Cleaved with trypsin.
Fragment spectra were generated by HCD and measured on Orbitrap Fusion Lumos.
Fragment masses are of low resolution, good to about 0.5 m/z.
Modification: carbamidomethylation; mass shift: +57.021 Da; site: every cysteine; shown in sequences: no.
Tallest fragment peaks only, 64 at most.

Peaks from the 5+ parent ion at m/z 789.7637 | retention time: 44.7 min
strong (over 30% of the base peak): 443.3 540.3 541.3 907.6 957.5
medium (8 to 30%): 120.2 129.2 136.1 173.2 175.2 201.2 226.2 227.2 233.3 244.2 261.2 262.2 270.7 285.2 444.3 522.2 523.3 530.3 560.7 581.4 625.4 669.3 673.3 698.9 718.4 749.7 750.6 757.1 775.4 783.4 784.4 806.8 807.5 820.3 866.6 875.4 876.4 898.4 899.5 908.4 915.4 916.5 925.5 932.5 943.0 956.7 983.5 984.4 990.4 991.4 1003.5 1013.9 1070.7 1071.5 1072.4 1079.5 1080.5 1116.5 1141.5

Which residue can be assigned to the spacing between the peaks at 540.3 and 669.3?
Delta = 129.0; match: glutamate (E) (residue mass 129.0).

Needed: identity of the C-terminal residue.
Arginine, R.

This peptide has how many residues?
Residue count: 34.

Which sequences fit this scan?
TREGNDFYHEM(+15.99)TDSNVIDKVSLVYGQM(+15.99)NEPPGNR [secure]

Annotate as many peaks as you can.
540.3: y5, 907.6: b15++, 443.3: y4, 541.3: y5 13C, 136.1: immonium Y, 270.7: y5++ or b5-H2O++, 983.5: b8, 625.4: b10++, 673.3: b6, 783.4: y7, 523.3: y5-NH3, 175.2: y1, 698.9: b11++, 120.2: immonium F, 820.3: b7, 984.4: b8 13C, 669.3: y6

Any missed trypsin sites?
2 found, after R2 and K19.

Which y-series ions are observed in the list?
y1, y4, y5, y6 and y7.